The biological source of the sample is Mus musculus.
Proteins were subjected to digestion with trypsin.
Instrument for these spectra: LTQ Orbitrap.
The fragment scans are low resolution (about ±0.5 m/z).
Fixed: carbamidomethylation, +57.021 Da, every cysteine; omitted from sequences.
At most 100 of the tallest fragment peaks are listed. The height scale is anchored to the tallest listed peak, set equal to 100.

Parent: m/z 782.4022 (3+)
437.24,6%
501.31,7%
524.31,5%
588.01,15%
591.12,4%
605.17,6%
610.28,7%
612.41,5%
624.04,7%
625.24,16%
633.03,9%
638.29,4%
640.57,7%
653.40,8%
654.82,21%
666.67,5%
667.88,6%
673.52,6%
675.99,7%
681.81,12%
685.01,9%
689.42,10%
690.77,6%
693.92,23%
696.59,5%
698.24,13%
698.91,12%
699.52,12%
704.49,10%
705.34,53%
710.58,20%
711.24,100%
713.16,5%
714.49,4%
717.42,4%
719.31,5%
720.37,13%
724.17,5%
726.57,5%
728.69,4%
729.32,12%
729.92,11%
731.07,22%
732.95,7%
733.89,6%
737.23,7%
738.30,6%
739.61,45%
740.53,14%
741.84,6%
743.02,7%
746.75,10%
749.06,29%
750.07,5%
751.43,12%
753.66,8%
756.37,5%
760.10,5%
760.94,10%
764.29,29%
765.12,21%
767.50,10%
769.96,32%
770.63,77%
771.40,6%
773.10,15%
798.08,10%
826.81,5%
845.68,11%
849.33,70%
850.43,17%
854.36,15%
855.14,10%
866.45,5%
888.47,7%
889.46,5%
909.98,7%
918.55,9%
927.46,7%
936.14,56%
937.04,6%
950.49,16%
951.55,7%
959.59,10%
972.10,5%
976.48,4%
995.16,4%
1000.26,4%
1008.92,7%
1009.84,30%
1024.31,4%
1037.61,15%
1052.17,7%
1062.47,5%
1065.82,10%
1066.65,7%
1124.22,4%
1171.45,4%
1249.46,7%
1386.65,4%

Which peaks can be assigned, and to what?
y4+ 524.31
y5+ 653.40
y7+ 849.33
y8+ 950.49
y9+ 1037.61
y10++ 588.01
y12+ 1386.65
y12++ 693.92
y13++ 729.32
y14++ 798.08
y15++ 854.36
y16++ 936.14
y17++ 1009.84
y18+++ 711.24
b5+ 638.29
b6+ 751.43
b7+ 888.47
b8+ 959.59
b10+ 1171.45
b11++ 654.82
b12++ 698.24
b13++ 749.06
b12-H2O++ 689.42
y12-H2O++ or b18+++ 685.01
y7+ 13C 850.43
b7+ 13C 889.46
y8+ 13C 951.55

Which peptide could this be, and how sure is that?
{"VDLFYLHAPDHSTPVEETLR[Label:13C(6)]": "secure, 99%"}

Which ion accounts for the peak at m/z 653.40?
m/z: 653.40 | Ion: y5+ | Description: the last 5 residues (EETLR), charge 1+